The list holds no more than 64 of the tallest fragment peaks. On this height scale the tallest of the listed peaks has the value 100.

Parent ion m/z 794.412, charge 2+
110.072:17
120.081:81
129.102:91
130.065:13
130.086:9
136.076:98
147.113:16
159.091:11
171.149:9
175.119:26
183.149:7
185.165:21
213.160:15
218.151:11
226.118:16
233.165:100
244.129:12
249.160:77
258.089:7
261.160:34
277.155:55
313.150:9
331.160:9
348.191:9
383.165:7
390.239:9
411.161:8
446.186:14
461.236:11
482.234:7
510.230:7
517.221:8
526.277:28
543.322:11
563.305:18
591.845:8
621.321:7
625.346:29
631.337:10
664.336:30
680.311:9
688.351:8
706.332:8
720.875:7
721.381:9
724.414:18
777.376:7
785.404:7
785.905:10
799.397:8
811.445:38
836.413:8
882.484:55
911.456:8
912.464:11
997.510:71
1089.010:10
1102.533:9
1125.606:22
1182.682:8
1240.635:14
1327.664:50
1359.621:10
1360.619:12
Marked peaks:
120.081,Imm-F
175.119,y1+
233.165,a2+
244.129,int. DK
261.160,b2+
313.150,int. SDK-H2O
331.160,int. SDK
348.191,b3+
446.186,int. SDKD
526.277,y4+
563.305,y10++
625.346,y5+
664.336,y12++
720.875,y13++
721.381,y13++ 13C
724.414,y6+
777.376,b7+
785.404,precursor-H2O++
785.905,precursor-NH3++
811.445,y7+
882.484,y8+
997.510,y9+
1102.533,b11-NH3+
1125.606,y10+
1240.635,y11+
1327.664,y12+
Best hit: FISDKDASVVGFFR
Match probability: 0.99
Formula: C74H110N18O21
Calculated mass: 1586.8093 Da
Explained intensity: 52%
Bond coverage: 11 of 13
Protein's organism: Mus musculus
Neutral mass: 1586.809 Da
Probably co-isolated: YLIVVTDGHPLEGYKEPC[Carbamidomethyl]GGLEDAVNEAK (4+), giving y1+ 147.113, y2+ 218.151, b2+ 277.155, b3+ 390.239, y4+ 461.236, y6+ 631.337, y13+ 1359.621

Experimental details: The sample originates from Mus musculus. The peptides result from digestion with trypsin.